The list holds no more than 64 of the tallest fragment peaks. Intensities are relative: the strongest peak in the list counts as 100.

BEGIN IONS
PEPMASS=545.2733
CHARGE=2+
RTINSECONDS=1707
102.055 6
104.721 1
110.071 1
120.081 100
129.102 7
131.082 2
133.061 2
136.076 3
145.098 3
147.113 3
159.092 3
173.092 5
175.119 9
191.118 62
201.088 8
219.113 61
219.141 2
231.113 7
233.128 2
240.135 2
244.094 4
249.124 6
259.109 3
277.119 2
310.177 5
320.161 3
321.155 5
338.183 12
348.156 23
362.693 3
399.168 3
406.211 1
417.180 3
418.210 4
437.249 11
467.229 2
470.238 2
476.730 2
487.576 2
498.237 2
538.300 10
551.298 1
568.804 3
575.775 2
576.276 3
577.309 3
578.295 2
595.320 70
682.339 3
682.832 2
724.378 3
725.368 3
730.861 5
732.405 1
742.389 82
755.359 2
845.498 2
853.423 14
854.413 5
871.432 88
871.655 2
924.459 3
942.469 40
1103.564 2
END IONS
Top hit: FAEFGTVYR
How sure: secure
Modifications: none
Formula: C52H72N12O14
Calculated monoisotopic mass: 1088.5291 Da
Error: +2.7 ppm
Intensity explained: 88%
Backbone bonds with an ion: 8 of 8
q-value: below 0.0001
Source protein: Threonine--tRNA ligase (thrS, F0RHF8)
Protein's organism: Cellulophaga lytica
Measured neutral mass: 1088.532 Da
Order not shown by the fragments: none
Peaks accounted for:
E immonium	102.055
F immonium	120.081
Y immonium	136.076
AE-CO internal	173.092
y1	175.119
a2	191.118
AE internal	201.088
b2	219.113
EF-CO internal	249.124
EF-H2O internal	259.109
EF internal	277.119
a3	320.161
y2-NH3	321.155
y2	338.183
b3	348.156
y6-H2O^2	362.693
y3	437.249
y4	538.300
y5-H2O	577.309
y5-NH3	578.295
y5	595.320
y6-H2O	724.378
y6-NH3	725.368
y6	742.389
y7-H2O	853.423
y7-NH3	854.413
y7	871.432
y8-H2O	924.459
y8	942.469

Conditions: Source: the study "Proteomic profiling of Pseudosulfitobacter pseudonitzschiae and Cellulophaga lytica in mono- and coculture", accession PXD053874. The study covers Cellulophaga lytica and Pseudosulfitobacter pseudonitzschiae. The sample: material: cells from agar colonies; medium: RMAR agar (1.2% agar). For digestion, trypsin was used. Instrument and fragmentation method: Orbitrap Exploris 480, HCD.